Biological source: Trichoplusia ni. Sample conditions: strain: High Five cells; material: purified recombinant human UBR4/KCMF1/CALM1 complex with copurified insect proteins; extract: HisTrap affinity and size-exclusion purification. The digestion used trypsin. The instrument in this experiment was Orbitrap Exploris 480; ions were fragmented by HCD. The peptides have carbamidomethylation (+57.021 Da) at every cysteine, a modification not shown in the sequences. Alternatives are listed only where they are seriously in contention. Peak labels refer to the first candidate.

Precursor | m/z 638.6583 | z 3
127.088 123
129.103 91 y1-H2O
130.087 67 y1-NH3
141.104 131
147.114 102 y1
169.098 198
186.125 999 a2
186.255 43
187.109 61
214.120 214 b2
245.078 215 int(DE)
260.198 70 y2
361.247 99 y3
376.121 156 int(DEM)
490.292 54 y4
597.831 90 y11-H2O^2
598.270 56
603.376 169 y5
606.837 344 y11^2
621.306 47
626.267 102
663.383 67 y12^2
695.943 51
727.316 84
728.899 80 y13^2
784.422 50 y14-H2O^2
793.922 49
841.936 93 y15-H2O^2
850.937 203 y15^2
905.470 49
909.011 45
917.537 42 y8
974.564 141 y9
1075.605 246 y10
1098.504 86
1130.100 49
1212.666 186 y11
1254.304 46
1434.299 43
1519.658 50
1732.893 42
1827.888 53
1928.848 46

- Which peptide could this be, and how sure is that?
  NVDEMIHTGSNILETLK (99%)

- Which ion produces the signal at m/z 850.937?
  At m/z 850.937: y15^2, corresponding to the last 15 residues (DEMIHTGSNILETLK), charge 2+.

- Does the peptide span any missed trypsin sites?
  Missed sites: 0.

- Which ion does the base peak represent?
  What appears at m/z 186.125 is a2, namely the first 2 residues (NV), charge 1+, minus CO.